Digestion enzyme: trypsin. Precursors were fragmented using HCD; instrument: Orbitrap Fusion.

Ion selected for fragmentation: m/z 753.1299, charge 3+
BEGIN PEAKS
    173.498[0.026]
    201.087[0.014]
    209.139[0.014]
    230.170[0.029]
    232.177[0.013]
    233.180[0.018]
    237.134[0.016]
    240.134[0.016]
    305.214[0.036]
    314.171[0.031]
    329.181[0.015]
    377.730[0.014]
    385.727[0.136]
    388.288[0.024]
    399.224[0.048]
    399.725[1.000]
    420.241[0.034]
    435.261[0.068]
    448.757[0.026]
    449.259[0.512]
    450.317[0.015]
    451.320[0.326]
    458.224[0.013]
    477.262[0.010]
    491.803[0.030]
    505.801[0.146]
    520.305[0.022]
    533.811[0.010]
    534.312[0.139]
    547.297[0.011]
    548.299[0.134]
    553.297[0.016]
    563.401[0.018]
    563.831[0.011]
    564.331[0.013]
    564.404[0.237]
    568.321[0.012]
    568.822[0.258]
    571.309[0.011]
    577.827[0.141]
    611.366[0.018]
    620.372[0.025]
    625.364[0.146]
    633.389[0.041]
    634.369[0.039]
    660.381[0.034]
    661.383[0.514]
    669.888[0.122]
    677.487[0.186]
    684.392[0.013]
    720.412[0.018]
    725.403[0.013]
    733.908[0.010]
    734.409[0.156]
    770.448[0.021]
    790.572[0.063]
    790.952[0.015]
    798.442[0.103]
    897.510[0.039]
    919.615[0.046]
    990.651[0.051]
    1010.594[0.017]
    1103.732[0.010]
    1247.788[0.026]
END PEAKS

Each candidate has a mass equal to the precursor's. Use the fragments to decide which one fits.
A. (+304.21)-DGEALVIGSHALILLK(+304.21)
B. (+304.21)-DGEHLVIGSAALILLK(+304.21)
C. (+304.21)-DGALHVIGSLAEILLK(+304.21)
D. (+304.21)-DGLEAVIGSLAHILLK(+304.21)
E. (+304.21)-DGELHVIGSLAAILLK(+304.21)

Option C. b and y ions matched in the spectrum: 8 for A, 8 for B, 24 for C, 8 for D and 8 for E.

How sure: 0.99
Assigned peaks: 451.320: y1 +K(+304.21), 564.404: y2 +L, 677.487: y3 +L, 790.572: y4 +I, 919.615: y5 +E, 990.651: y6 +A, 1103.732: y7 +L, 1247.788: y9 +GS, 420.241: b1 +(+304.21)-D, 477.262: b2 +G, 548.299: b3 +A, 661.383: b4 +L, 798.442: b5 +H, 399.725: b5^2, 897.510: b6 +V, 449.259: b6^2, 1010.594: b7 +I, 505.801: b7^2, 534.312: b8^2 +G, 577.827: b9^2 +S, 634.369: b10^2 +L, 669.888: b11^2 +A, 734.409: b12^2 +E, 790.952: b13^2 +I, 568.822: b9-H2O^2, 625.364: b10-H2O^2, 725.403: b12-H2O^2, 520.305: a3, 633.389: a4, 770.448: a5, 201.087: int AE, 209.139: int HV-CO, 237.134: int HV, 314.171: int LAE, 329.181: int GSLA, 305.214: cleaved tag